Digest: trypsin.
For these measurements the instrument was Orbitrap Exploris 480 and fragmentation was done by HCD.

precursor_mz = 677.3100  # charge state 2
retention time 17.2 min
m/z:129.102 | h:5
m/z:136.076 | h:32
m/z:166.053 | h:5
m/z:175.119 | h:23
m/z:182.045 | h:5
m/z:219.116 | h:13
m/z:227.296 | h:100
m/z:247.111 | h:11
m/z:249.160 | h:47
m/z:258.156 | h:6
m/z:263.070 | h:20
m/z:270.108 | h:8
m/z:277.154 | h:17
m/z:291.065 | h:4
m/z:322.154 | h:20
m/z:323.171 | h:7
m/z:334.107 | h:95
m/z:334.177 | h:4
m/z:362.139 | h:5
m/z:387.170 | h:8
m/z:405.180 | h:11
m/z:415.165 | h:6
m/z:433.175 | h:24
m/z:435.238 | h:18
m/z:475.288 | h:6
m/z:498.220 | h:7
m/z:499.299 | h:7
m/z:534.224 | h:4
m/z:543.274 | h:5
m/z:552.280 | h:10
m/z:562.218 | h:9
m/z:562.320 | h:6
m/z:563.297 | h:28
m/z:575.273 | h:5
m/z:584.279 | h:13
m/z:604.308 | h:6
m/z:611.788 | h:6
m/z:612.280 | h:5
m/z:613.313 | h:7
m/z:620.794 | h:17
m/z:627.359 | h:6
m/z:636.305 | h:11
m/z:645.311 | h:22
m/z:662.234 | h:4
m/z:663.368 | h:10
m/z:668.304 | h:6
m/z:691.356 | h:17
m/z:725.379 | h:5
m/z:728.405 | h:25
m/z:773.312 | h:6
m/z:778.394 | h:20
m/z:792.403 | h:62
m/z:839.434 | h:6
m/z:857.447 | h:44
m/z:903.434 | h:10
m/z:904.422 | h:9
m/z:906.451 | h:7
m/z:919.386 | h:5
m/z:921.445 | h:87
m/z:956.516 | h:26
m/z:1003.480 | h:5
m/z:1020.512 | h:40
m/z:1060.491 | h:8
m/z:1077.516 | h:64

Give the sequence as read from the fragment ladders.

With m/z 677.3100 and charge 2+, the precursor has a neutral mass of 1352.605 Da.

y ladder (C-terminus first), start = water + proton (19.018):
y1 175.119: +156.101 = R
y2 322.154: +147.035 = M(+15.99)
y3 435.238: +113.084 = L/I
y4 563.297: +128.059 = Q
y5 691.356: +128.059 = Q
y6 792.403: +101.047 = T
y7 921.445: +129.042 = E
y8 1020.512: +99.067 = V
The last y ion falls 333.10 short of MH+, which corresponds to perhaps M(+15.99) + W (order unknown)

b series, N-terminal residue first, counted from a proton (1.007):
b ion 334.107: +333.100 = perhaps M(+15.99) + W (order unknown)
b ion 433.175: +99.068 = V
b ion 562.218: +129.043 = E
b ion 919.386: +357.168 = a gap that this step does not resolve
Subtract the last b ion from the whole peptide (MH+, less water): 416.22 = a gap that this step does not resolve

So far the sequence reads [333.100]VETQQLM(+15.99)R, with masses in place of the unread parts. I and L are not distinguished.

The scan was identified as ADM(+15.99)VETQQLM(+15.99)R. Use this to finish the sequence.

ADM(+15.99) accounts for the 333.100 gap (calc. 333.099).
Total: 1352.606 Da calculated, 1352.605 Da from the precursor.

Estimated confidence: near certain
Peak labels:
* 175.119 = y1
* 219.116 = M(+15.99)V-CO internal
* 247.111 = M(+15.99)V internal
* 258.156 = y2-CH4SO
* 263.070 = DM(+15.99) internal
* 270.108 = b3-CH4SO
* 322.154 = y2
* 334.107 = b3
* 362.139 = DM(+15.99)V internal
* 405.180 = a4
* 415.165 = b4-H2O
* 433.175 = b4
* 435.238 = y3
* 498.220 = b5-CH4SO
* 499.299 = y4-CH4SO
* 534.224 = a5
* 552.280 = y9-CH4SO++
* 562.218 = b5
* 563.297 = y4
* 575.273 = y9-H2O++
* 584.279 = y9++
* 627.359 = y5-CH4SO
* 645.311 = parent-CH4SO++
* 668.304 = parent-H2O++
* 691.356 = y5
* 728.405 = y6-CH4SO
* 773.312 = b7-H2O
* 792.403 = y6
* 857.447 = y7-CH4SO
* 903.434 = y7-H2O
* 904.422 = y7-NH3
* 919.386 = b8
* 921.445 = y7
* 956.516 = y8-CH4SO
* 1003.480 = y8-NH3
* 1020.512 = y8
Likely interfering peptide: IYGNQDTSSQLK, 2+, precursor 677.34. Ions: b2 277.154, b3 334.177, y4 475.288, y5 562.320, y6 663.368, y7 778.394, y8 906.451, y10 1077.516